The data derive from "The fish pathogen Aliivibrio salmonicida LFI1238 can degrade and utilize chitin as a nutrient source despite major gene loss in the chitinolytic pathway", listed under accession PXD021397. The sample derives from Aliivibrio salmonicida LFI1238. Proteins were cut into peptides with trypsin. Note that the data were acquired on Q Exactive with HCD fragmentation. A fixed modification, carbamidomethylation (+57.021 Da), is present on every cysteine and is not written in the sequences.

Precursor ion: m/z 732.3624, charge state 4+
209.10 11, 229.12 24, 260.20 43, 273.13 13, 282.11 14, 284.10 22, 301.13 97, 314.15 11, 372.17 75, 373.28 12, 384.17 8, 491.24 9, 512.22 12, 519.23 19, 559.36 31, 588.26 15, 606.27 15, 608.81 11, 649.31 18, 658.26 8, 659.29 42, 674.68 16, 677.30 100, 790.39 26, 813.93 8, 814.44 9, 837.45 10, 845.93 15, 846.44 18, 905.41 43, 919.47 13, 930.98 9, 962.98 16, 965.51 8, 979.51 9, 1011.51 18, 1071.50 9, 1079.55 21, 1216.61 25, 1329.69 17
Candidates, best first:
1) YHAFSAIDPSFTM(ox)ILHNQYDWIIK - 0.99
Modified residues: oxidation on M13; Molecular formula: C138H196N32O37S; Theoretical neutral mass: 2925.4160 Da; Matched intensity: 91%; Bond coverage: 18 of 23; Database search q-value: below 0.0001; Neutral mass: 2925.420 Da
Assignments: {"209.10": "internal HA", "229.12": "internal ID", "260.20": "y2", "273.13": "a2", "301.13": "b2", "372.17": "b3", "373.28": "y3", "491.24": "a4", "519.23": "b4", "559.36": "y4", "588.26": "b5-H2O", "606.27": "b5", "608.81": "y9++", "649.31": "a6", "659.29": "b6-H2O", "674.68": "y16+++", "677.30": "b6", "790.39": "b7", "813.93": "y13-CH4SO++", "814.44": "y13-CH4SO++ isotope", "837.45": "y6", "845.93": "y13++", "846.44": "y13++ isotope", "905.41": "b8", "919.47": "y14++", "930.98": "y15-CH4SO++", "962.98": "y15++", "965.51": "y7", "979.51": "y16-CH4SO++", "1011.51": "y16++", "1079.55": "y8", "1216.61": "y9", "1329.69": "y10"}